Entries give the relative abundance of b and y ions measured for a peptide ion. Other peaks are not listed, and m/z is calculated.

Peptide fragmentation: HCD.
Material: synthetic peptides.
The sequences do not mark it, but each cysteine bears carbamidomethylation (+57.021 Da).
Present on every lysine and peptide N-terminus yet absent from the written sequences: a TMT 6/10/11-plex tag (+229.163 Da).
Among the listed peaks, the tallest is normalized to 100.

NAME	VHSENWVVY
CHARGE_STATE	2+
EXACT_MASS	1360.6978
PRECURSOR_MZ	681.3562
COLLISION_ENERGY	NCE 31
[182.081,7%] [y1]
[281.150,10%] [y2]
[329.239,3%] [b1]
[341.690,5%] [b4++]
[398.711,85%] [b5++]
[466.298,9%] [b2]
[491.751,100%] [b6++]
[541.285,20%] [b7++]
[553.330,4%] [b3]
[590.819,3%] [b8++]
[682.372,16%] [b4]
[796.415,62%] [b5]
[982.494,25%] [b6]
[1081.563,17%] [b7]
[1180.631,1%] [b8]

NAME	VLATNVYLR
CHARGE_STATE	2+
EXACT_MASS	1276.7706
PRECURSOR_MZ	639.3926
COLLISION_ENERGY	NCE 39
[175.119,100%] [y1]
[288.203,7%] [y2]
[329.239,54%] [b1]
[442.323,27%] [b2]
[451.266,7%] [y3]
[513.360,24%] [b3]
[550.335,5%] [y4]
[614.407,17%] [b4]
[664.378,6%] [y5]
[728.450,66%] [b5]
[765.425,8%] [y6]
[827.519,39%] [b6]
[836.462,21%] [y7]
[949.547,45%] [y8]
[990.582,19%] [b7]
[1103.666,6%] [b8]

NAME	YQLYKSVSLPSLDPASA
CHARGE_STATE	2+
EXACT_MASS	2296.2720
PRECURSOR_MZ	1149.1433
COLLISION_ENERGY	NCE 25
[345.177,13%] [y4]
[393.234,1%] [b1]
[460.204,3%] [y5]
[521.292,1%] [b2]
[634.376,1%] [b3]
[714.419,2%] [b8++]
[757.373,25%] [y8]
[770.961,12%] [b9++]
[797.440,1%] [b4]
[819.487,1%] [b10++]
[863.003,4%] [b11++]
[870.457,2%] [y9]
[919.545,10%] [b12++]
[957.489,2%] [y10]
[977.059,100%] [b13++]
[1025.585,2%] [b14++]
[1061.103,10%] [b15++]
[1104.620,8%] [b16++]
[1154.697,2%] [b5]
[1340.798,3%] [b7]
[1427.830,3%] [b8]
[1540.914,11%] [b9]
[1953.110,1%] [b13]

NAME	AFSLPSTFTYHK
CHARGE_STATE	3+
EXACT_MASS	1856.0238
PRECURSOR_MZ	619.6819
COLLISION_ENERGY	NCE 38
[257.171,63%] [y2++]
[301.207,9%] [b1]
[338.703,18%] [y3++]
[376.276,79%] [y1]
[389.226,13%] [y4++]
[448.276,11%] [b2]
[462.761,6%] [y5++]
[513.335,89%] [y2]
[535.308,42%] [b3]
[556.801,2%] [y7++]
[605.327,11%] [y8++]
[648.392,100%] [b4]
[676.398,34%] [y3]
[745.445,1%] [b5]
[777.446,27%] [y4]
[832.477,14%] [b6]
[924.514,7%] [y5]
[933.524,14%] [b7]
[1025.562,2%] [y6]
[1080.593,4%] [b8]
[1112.594,4%] [y7]
[1181.640,4%] [b9]
[1209.646,4%] [y8]
[1344.704,1%] [b10]

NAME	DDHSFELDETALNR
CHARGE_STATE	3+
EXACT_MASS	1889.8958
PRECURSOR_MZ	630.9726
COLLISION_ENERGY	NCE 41
[175.119,26%] [y1]
[289.162,7%] [y2]
[299.145,66%] [b3++]
[342.661,51%] [b4++]
[345.197,16%] [b1]
[402.246,6%] [y3]
[416.195,5%] [b5++]
[460.224,100%] [b2]
[473.283,11%] [y4]
[480.717,13%] [b6++]
[537.259,1%] [b7++]
[574.331,21%] [y5]
[594.772,3%] [b8++]
[597.283,27%] [b3]
[684.315,15%] [b4]
[703.373,25%] [y6]
[818.400,21%] [y7]
[831.383,3%] [b5]
[931.484,12%] [y8]
[960.426,3%] [b6]
[1060.527,6%] [y9]
[1207.595,2%] [y10]

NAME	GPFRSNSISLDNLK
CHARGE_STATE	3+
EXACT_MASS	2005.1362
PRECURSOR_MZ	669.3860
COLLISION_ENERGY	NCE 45
[287.192,34%] [b1]
[302.205,2%] [y3++]
[344.211,11%] [b4++]
[376.276,100%] [y1]
[387.727,2%] [b5++]
[444.748,9%] [b6++]
[488.264,23%] [b7++]
[489.360,33%] [y2]
[531.313,51%] [b3]
[544.806,8%] [b8++]
[588.322,16%] [b9++]
[603.403,50%] [y3]
[644.864,6%] [b10++]
[687.414,4%] [b4]
[702.378,48%] [b11++]
[718.430,28%] [y4]
[759.399,14%] [b12++]
[831.514,11%] [y5]
[860.483,5%] [y13++]
[888.489,6%] [b6]
[918.546,21%] [y6]
[975.521,11%] [b7]
[1031.630,4%] [y7]
[1088.605,4%] [b8]
[1175.637,12%] [b9]
[1319.737,3%] [y10]
[1403.748,17%] [b11]
[1517.791,5%] [b12]

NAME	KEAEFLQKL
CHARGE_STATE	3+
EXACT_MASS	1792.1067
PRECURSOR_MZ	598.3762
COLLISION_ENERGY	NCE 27
[294.218,11%] [b1++]
[309.213,5%] [y3++]
[358.739,44%] [b2++]
[365.755,3%] [y4++]
[394.258,33%] [b3++]
[458.779,100%] [b4++]
[489.360,38%] [y2]
[532.313,82%] [b5++]
[588.855,93%] [b6++]
[617.418,52%] [y3]
[652.884,46%] [b7++]
[730.502,18%] [y4]
[877.571,15%] [y5]
[916.550,5%] [b4]
[1006.613,7%] [y6]
[1077.651,8%] [y7]

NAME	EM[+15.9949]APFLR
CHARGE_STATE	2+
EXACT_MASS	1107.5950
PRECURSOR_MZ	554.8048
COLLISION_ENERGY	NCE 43
[175.119,100%] [y1]
[266.666,1%] [y4++]
[288.203,7%] [y2]
[359.213,32%] [b1]
[435.271,2%] [y3]
[506.248,8%] [b2]
[532.324,14%] [y4]
[577.285,14%] [b3]
[603.361,14%] [y5]
[821.406,3%] [b5]